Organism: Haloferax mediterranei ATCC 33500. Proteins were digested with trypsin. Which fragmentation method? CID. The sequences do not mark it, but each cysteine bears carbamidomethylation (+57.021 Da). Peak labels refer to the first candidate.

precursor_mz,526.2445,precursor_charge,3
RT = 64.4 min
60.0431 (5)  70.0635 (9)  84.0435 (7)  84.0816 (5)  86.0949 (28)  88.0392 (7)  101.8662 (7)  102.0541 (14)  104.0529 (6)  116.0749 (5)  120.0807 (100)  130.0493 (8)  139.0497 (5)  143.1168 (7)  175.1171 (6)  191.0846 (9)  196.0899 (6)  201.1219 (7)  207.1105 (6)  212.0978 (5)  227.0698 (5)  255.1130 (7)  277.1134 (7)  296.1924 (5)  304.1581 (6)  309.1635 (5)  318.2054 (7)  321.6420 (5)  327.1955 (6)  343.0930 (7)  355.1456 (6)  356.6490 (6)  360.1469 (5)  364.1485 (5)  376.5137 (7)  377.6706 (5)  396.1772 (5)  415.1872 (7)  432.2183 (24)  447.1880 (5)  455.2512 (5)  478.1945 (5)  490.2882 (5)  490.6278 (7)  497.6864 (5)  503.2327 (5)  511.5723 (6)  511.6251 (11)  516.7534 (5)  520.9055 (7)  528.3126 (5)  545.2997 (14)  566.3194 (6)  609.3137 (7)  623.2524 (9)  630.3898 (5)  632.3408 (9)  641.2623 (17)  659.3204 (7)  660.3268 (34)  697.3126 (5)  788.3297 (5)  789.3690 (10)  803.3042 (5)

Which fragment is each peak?
y1+ +R = 175.12, y2+ +E = 304.16, y3+ +Q = 432.22, y4+ +L = 545.30, y5+ +D = 660.33, y6+ +E = 789.37, b6+ = 641.26, b7+ +F = 788.33, y3-NH3+ = 415.19, y8-H2O++ = 503.23, b6-H2O+ = 623.25, FE internal = 277.11, SFE internal = 364.15, S immonium = 60.04, P immonium = 70.06, E-H2O immonium = 84.04, L/I immonium = 86.09, D immonium = 88.04, E immonium = 102.05, F immonium = 120.08

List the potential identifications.
HGPFDSFEDLQER
Posterior probability: 99%

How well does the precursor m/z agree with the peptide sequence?
The theoretical m/z is 526.2391, which gives an error of +10.3 ppm.

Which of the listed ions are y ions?
y1, y2, y3, y4, y5 and y6.

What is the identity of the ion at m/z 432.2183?
The signal at m/z 432.2183 is annotated y3+: the last 3 residues (QER), charge 1+.

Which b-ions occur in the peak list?
b6 and b7.